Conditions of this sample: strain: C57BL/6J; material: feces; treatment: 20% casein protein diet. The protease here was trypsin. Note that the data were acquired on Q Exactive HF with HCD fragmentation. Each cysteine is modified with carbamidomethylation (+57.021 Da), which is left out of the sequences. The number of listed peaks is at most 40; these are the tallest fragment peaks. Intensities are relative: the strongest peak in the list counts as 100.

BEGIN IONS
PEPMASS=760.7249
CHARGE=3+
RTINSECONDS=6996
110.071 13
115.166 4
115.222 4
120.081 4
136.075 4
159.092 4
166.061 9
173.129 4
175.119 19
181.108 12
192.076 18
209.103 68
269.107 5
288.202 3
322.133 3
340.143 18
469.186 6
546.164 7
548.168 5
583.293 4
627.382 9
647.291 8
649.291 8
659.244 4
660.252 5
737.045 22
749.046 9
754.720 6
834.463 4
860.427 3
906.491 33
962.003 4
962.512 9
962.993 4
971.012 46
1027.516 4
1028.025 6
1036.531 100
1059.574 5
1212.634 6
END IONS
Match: AHMEGSTVVRPLLHEFVSDR
Match probability: 90%
Elemental formula: C99H158N30O30S
Theoretical neutral mass: 2279.1481 Da
Bonds covered: 8 of 19
Source protein: Sucrase-isomaltase, intestinal (Mgam, A0A571BF69)
Location: 2495-2514
Observed mass: 2279.153 Da
Assigned peaks: y1 175.12 | y10 1212.63 | y14 2+ 834.46 | y16 2+ 906.49 | y17 2+ 971.01 | y18 2+ 1036.53 | y19 3+ 737.05 | b2 209.10 | b3 340.14 | b4 469.19 | b11 2+ 583.29 | y17-H2O 2+ 962.00 | y18-NH3 2+ 1028.03 | b3-H2O 322.13 | a2 181.11 | precursor-H2O 3+ 754.72 | internal HM 269.11 | immonium H 110.07 | immonium F 120.08 | y17-H2O 2+ M+1 962.51